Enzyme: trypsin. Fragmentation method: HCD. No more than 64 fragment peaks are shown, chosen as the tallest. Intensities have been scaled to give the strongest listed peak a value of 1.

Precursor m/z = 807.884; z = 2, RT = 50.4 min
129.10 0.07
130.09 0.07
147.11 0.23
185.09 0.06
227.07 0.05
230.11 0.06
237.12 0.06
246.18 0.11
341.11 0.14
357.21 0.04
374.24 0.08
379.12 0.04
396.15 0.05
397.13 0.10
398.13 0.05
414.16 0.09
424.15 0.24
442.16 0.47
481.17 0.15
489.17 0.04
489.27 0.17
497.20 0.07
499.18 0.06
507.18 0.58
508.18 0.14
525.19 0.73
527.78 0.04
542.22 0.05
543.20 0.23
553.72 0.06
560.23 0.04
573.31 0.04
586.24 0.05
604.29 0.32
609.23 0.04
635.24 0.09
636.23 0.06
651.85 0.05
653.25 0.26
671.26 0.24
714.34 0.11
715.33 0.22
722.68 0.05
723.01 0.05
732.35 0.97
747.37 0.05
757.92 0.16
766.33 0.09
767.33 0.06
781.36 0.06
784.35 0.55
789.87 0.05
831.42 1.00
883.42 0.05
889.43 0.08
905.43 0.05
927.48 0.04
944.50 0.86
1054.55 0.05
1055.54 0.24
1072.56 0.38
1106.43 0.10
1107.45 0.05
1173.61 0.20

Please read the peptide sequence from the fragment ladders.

A precursor at m/z 807.884 with charge 2+ means a neutral mass of 1613.753 Da.

y series, C-terminal end first, starting from the mass of water plus a proton (19.018):
y1 147.11: +128.09 = K
y2 246.18: +99.07 = V
y3 374.24: +128.06 = Q
y4 489.27: +115.03 = D
y5 604.29: +115.02 = D
y6 732.35: +128.06 = Q
y7 831.42: +99.07 = V
y8 944.50: +113.08 = L/I
y9 1072.56: +128.06 = Q
y10 1173.61: +101.05 = T
Between the last y ion and the whole peptide (MH+): 441.15 = an unresolved gap

b series from the N-terminal end, starting value H+ (1.007):
b(n) 227.07: +226.06 = an unresolved gap
b(n) 341.11: +114.04 = N
b(n) 442.16: +101.05 = T
b(n) 543.20: +101.04 = T
b(n) 671.26: +128.06 = Q
b(n) 784.35: +113.09 = L/I
b(n) 883.42: +99.07 = V

Together the steps give [226.06]NTTQLVQDDQVK, with each open stretch written as its mass. Any L could be I.

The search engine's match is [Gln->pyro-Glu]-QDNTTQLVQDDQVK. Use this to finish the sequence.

The gap of 226.06 is [Gln->pyro-Glu]-QD, calculated 226.059.
Calculated mass 1613.753 Da; observed 1613.753 Da.

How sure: very strong
Fragment annotation: 129.10 is y1-H2O; 130.09 is y1-NH3; 147.11 is y1; 227.07 is b2; 230.11 is int. TQ; 246.18 is y2; 341.11 is b3; 357.21 is y3-NH3; 374.24 is y3; 414.16 is a4; 424.15 is b4-H2O; 442.16 is b4; 489.27 is y4; 525.19 is b5-H2O; 527.78 is y9-H2O 2+; 543.20 is b5; 604.29 is y5; 653.25 is b6-H2O; 671.26 is b6; 714.34 is y6-H2O; 715.33 is y6-NH3; 732.35 is y6; 766.33 is b7-H2O; 767.33 is b7-NH3; 784.35 is b7; 831.42 is y7; 883.42 is b8; 927.48 is y8-NH3; 944.50 is y8; 1054.55 is y9-H2O; 1055.54 is y9-NH3; 1072.56 is y9; 1173.61 is y10